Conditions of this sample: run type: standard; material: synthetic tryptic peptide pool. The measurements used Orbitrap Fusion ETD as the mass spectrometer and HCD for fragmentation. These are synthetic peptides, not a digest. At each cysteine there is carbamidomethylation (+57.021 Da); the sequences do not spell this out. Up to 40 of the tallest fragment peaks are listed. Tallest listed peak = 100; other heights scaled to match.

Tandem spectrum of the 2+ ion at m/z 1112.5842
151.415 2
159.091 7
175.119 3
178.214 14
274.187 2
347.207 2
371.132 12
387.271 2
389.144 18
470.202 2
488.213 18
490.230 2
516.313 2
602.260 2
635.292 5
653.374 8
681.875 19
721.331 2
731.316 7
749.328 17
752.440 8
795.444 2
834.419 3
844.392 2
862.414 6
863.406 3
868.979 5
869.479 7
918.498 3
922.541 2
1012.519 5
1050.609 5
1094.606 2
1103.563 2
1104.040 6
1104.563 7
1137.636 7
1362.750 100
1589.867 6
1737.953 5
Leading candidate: SWVFGGIDPQSGAAVVHEIVR (very likely); SWVFGGDIPQSGAAVVHEIVR (long shot)
These differ by one swap of neighbours.
Modified residues: none
Monoisotopic mass: 2223.1437 Da
Precursor mass error: +4.6 ppm
Bonds covered: 10 of 20
Neutral mass: 2223.154 Da
Specificity: one end was not made by the enzyme
Order not shown by the fragments: S1-D8, P9-Q10, G12-A13, A14-V15
Ions assigned for the first candidate: 175.119 (y1 +R), 274.187 (y2 +V), 387.271 (y3 +I), 516.313 (y4 +E), 653.374 (y5 +H), 752.440 (y6 +V), 922.541 (y8 +AV), 1050.609 (y10 +GA), 1137.636 (y11 +S), 1362.750 (y13 +PQ), 681.875 (y13(2+)), 862.414 (b8), 844.392 (b8-18), 834.419 (a8), 1103.563 (parent-18(2+)), 159.091 (Imm-W), 863.406 (b8+i)